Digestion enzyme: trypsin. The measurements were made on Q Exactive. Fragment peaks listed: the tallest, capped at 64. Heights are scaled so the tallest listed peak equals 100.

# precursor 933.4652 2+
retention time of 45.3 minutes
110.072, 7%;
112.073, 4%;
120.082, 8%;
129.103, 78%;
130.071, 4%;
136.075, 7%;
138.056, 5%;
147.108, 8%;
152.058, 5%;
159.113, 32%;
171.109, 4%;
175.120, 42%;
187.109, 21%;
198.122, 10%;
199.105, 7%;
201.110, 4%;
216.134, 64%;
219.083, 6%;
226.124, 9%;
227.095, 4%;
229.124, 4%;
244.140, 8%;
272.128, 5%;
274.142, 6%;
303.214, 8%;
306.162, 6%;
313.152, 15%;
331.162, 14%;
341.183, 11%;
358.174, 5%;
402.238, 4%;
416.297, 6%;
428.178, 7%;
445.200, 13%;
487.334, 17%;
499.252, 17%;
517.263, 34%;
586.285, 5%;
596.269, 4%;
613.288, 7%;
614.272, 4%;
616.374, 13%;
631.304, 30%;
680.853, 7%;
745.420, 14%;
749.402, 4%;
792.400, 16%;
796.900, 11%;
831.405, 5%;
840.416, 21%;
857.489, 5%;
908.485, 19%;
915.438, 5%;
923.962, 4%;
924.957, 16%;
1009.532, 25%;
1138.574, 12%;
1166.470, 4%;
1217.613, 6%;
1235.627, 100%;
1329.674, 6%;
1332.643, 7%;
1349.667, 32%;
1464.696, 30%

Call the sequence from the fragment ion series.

The precursor sits at m/z 933.4652 with charge 2+, so the neutral mass is 1864.916 Da.

y series | from C-terminus | start H2O + H+ (19.018):
y1 175.120: +156.102 = R
y2 303.214: +128.094 = K
y3 416.297: +113.083 = L/I
y4 487.334: +71.037 = A
y5 616.374: +129.040 = E
y6 745.420: +129.046 = E
y7 908.485: +163.065 = Y
y8 1009.532: +101.047 = T
y9 1138.574: +129.042 = E
y10 1235.627: +97.053 = P
y11 1349.667: +114.040 = N
y12 1464.696: +115.029 = D
MH+ - last y ion: 401.23 = a gap, left open

b series, reading in from the N-terminus, initial value a proton (1.007):
b2 187.109: +186.102 = a gap, perhaps S + V
b3 274.142: +87.033 = S
b4 402.238: +128.096 = K
b5 517.263: +115.025 = D
b6 631.304: +114.041 = N

So far the sequence reads [186.102]SKDNPETYEEALKR, with masses in place of the unread parts. Leu and Ile weigh the same, so both are written L.

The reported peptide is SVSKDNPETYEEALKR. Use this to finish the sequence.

The gap of 186.102 is SV, calculated 186.100.
Calculated mass 1864.917 Da; observed 1864.916 Da.

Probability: 99%
Annotated peaks: 136.08 (imm(Y)) | 159.11 (a(2)) | 175.12 (y(1)) | 187.11 (b(2)) | 198.12 (internal SK-H2O) | 216.13 (internal SK) | 274.14 (b(3)) | 303.21 (y(2)) | 313.15 (internal SKD-H2O) | 331.16 (internal SKD) | 358.17 (internal KDN) | 402.24 (b(4)) | 416.30 (y(3)) | 487.33 (y(4)) | 499.25 (b(5)-H2O) | 517.26 (b(5)) | 613.29 (b(6)-H2O) | 614.27 (b(6)-NH3) | 616.37 (y(5)) | 631.30 (b(6)) | 745.42 (y(6)) | 796.90 (y(13)++) | 831.41 (y(14)-H2O++) | 840.42 (y(14)++) | 908.49 (y(7)) | 924.96 (p-NH3++) | 1009.53 (y(8)) | 1138.57 (y(9)) | 1217.61 (y(10)-H2O) | 1235.63 (y(10)) | 1332.64 (y(11)-NH3) | 1349.67 (y(11)) | 1464.70 (y(12))